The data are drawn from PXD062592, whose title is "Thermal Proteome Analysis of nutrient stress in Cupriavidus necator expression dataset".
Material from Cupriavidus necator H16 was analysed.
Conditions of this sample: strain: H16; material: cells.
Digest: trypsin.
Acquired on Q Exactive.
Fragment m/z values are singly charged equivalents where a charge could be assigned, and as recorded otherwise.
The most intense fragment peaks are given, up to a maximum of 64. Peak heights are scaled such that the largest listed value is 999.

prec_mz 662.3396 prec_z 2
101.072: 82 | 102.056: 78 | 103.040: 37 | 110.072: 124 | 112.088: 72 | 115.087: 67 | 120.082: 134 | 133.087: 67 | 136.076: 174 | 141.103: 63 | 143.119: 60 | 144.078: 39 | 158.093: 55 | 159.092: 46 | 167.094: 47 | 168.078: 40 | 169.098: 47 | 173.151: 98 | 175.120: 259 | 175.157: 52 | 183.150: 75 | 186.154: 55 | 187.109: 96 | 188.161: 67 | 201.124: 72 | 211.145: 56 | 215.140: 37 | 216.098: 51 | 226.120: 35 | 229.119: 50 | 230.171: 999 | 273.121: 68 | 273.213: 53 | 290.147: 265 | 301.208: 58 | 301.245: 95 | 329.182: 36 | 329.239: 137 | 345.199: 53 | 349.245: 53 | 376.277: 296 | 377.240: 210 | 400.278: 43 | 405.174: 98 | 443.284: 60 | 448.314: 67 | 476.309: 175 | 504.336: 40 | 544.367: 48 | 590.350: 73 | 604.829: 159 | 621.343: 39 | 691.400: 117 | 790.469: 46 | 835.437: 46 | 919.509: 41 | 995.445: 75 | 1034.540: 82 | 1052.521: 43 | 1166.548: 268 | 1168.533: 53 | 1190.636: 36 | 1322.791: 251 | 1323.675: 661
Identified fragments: 290.147 y2+ +RD | 405.174 y3+ +D | 995.445 y8+ | 329.239 b1+ +(tmt)-V | 443.284 b2+ +N | 590.350 b3+ +F | 691.400 b4+ +T | 790.469 b5+ +V | 919.509 b6+ +E | 1034.540 b7+ +D | 1190.636 b8+ +R | 273.121 y2-NH3+ | 301.245 a1+ | 1323.675 precursor+ | 102.056 imm(E) | 112.088 imm(R-NH3) | 120.082 imm(F) | 230.171 whole tag
Proposed peptide: (tmt)-VNFTVEDRD 99%
Error: -1.7 ppm
Explained intensity: 44%
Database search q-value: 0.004
Source protein: Outer membrane protein assembly factor BamC (bamC, Q0KCC5)
Taxon: Cupriavidus necator
Neutral mass: 1322.665 Da